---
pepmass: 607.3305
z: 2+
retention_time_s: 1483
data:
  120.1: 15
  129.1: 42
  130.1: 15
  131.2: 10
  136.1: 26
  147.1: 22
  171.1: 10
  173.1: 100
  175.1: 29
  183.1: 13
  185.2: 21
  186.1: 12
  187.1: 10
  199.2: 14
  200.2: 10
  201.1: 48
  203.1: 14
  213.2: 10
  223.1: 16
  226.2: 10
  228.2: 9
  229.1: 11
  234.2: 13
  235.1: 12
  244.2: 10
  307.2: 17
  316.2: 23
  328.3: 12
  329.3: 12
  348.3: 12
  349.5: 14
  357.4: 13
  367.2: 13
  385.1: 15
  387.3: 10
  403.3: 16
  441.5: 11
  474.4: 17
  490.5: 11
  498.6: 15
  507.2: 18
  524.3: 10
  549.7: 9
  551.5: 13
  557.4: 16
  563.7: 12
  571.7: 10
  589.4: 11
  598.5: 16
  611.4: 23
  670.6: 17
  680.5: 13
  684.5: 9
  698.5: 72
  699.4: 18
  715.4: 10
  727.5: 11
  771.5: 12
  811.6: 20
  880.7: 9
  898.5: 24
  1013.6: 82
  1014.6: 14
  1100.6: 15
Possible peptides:
#1 SIDSISHSVLR, very strong, 99%
PTMs: none
Monoisotopic mass: 1212.6463 Da
Error: +0.2 ppm
Bonds covered: 8 of 10
Measured neutral mass: 1212.646 Da
Fragment assignments: 173.1: a(2), 1013.6: y(9), 698.5: y(6), 201.1: b(2), 175.1: y(1), 898.5: y(8), 611.4: y(5), 316.2: b(3), 811.6: y(7), 699.4: y(6) 13C, 474.4: y(4), 403.3: b(4), 598.5: p-H2O^2, 1014.6: y(9) 13C, 183.1: b(2)-H2O, 387.3: y(3)

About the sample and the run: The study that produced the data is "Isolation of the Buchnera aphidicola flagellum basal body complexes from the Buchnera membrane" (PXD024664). The sample is from Buchnera aphidicola str. APS (Acyrthosiphon pisum). Buchnera cells isolated from pea aphids, lysed (lysozyme, EDTA, Triton, DNase), pH 10, 5000g spins, 30,000g pellet in TET buffer; SDS-PAGE bands excised; C18 nanoLC-MS/MS on Orbitrap Fusion, HCD; SEQUEST/Proteome Discoverer. The sample: strain: APS (symbiont of Acyrthosiphon pisum); material: Buchnera cells isolated from pea aphids; host: Acyrthosiphon pisum line LSR1, 4th instar. Proteolysis: trypsin. Acquisition was done on Orbitrap Fusion. The fragment scans are low resolution (about ±0.5 m/z).